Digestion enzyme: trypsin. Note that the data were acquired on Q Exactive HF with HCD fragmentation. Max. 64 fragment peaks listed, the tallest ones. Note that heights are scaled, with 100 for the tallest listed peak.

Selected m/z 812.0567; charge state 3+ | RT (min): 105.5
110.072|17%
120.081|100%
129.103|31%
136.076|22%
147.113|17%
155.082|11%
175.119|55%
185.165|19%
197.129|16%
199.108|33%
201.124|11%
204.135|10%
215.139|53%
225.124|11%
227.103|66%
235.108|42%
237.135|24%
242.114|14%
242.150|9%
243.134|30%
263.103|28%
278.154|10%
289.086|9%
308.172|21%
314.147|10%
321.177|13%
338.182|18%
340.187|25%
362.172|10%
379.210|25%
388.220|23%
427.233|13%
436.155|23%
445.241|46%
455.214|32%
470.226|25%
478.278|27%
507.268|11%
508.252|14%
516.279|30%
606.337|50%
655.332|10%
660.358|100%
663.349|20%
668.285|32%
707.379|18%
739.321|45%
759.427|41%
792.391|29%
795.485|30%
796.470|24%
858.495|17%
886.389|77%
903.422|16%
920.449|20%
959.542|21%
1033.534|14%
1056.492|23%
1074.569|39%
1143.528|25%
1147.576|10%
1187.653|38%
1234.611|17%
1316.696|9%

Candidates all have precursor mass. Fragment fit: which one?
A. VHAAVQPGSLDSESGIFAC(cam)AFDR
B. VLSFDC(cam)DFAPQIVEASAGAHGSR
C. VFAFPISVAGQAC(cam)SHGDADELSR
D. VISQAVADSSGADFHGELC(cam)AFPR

Candidate A: VHAAVQPGSLDSESGIFAC(cam)AFDR. A count of matched b and y ions gives 12 for A, 2 for B, 1 for C and 1 for D.

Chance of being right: 99%
Fragment annotation: immonium H 110.072; immonium F 120.081; y1 175.119; b2 237.135; internal PGS 242.114; internal AAV 242.150; b3 308.172; b4 379.210; internal PGSLD 470.226; b5 478.278; y4 508.252; b6 606.337; y5 668.285; y6 739.321; y7 886.389; y9 1056.492; y10 1143.528